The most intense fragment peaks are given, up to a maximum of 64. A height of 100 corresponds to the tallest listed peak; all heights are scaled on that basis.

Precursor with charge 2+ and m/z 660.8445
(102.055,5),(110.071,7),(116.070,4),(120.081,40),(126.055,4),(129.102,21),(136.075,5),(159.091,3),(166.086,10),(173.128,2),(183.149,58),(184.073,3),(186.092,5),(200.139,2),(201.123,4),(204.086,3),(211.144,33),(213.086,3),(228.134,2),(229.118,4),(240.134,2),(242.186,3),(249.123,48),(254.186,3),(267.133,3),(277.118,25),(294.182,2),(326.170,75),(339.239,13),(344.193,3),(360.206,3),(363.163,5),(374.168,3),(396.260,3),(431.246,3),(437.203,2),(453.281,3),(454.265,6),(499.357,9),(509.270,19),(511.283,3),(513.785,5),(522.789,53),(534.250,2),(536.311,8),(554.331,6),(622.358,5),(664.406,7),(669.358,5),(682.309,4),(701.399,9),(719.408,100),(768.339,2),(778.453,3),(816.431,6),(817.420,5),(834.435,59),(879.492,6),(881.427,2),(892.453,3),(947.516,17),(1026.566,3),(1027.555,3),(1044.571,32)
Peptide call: FEPLDPLKGGTF - 0.99
Share of listed intensity explained: 85%; Backbone bonds with an ion: 8 of 11; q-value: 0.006; Order not fixed by the main ion series: F1-E2, K8-G10
Fragment matches:
  166.086 y1
  267.133 y2
  509.270 y5
  622.358 y6
  719.408 y7
  360.206 y7++
  834.435 y8
  947.516 y9
  1044.571 y10
  522.789 y10++
  277.118 b2
  374.168 b3
  363.163 y4-H2O
  701.399 y7-H2O
  816.431 y8-H2O
  1026.566 y10-H2O
  513.785 y10-H2O++
  249.123 a2
  183.149 internal-PL-CO
  201.123 internal-LD-CO
  211.144 internal-PL
  213.086 internal-DP
  229.118 internal-LD
  242.186 internal-LK
  326.170 internal-PLD
  339.239 internal-PLK
  344.193 internal-KGGT
  396.260 internal-PLKG
  453.281 internal-PLKGG
  454.265 internal-DPLK
  536.311 internal-PLDPL
  554.331 internal-PLKGGT
  664.406 internal-PLDPLK
  102.055 immonium E
  120.081 immonium F

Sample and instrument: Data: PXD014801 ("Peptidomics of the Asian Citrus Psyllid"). The sample under study is from Diaphorina citri. Proteolytic digestion was not part of the sample preparation. Instrument for these spectra: Orbitrap Fusion Lumos.